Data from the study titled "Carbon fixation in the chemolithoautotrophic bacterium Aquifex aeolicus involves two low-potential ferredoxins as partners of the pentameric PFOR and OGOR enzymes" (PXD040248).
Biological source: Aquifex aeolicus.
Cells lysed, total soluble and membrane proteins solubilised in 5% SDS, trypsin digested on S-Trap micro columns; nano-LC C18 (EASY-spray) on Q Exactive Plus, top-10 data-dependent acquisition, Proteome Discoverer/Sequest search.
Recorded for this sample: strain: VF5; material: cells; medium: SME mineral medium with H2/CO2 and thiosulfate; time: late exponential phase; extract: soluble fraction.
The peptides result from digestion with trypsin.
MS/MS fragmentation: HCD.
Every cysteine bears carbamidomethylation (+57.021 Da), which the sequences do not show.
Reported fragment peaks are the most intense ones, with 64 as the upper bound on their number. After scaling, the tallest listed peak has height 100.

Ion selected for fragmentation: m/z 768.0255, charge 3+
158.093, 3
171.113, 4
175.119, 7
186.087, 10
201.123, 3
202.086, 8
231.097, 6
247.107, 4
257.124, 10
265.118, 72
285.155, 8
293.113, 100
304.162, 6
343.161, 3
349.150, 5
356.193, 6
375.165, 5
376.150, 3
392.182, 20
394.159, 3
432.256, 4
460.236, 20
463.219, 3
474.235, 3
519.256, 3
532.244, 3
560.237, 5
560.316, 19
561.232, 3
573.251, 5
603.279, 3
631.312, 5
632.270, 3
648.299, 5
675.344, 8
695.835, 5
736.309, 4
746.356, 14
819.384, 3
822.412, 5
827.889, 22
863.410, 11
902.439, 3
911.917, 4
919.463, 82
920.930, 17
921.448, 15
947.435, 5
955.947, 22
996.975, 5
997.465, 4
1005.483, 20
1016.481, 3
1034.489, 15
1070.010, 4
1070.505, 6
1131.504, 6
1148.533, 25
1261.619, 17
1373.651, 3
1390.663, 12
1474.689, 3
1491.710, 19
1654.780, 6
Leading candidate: YEVANAYTELNDPFDQKER (prob. 99%)
Mods: none
Calculated mass: 2301.0550 Da
Intensity explained: 89%
Bonds covered: 18 of 18
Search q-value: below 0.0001
Order not shown by the fragments: none
Annotated peaks: y1-NH3 = 158.093; internal VA = 171.113; y1 = 175.119; internal AN = 186.087; internal TE = 231.097; internal ANA = 257.124; a2 = 265.118; internal VAN = 285.155; b2 = 293.113; y2 = 304.162; internal LND = 343.161; internal NAY = 349.150; internal VANA = 356.193; internal YTE-H2O = 376.150; b3 = 392.182; internal YTE = 394.159; y3 = 432.256; y7++ = 460.236; b4 = 463.219; internal FDQK = 519.256; b5-NH3 = 560.237; y4 = 560.316; y10++ = 631.312; b6 = 648.299; y5 = 675.344; y11++ = 695.835; y12++ = 746.356; y13-NH3++ = 819.384; y6 = 822.412; y13++ = 827.889; y14++ = 863.410; y7-NH3 = 902.439; y15-NH3++ = 911.917; y7 = 919.463; y16-NH3++ = 947.435; y16++ = 955.947; y17-NH3++ = 996.975; y17++ = 1005.483; y8-H2O = 1016.481; y8 = 1034.489; y18++ = 1070.010; y18++ isotope = 1070.505; y9-NH3 = 1131.504; y9 = 1148.533; y10 = 1261.619; y11 = 1390.663; y12-NH3 = 1474.689; y12 = 1491.710; y13 = 1654.780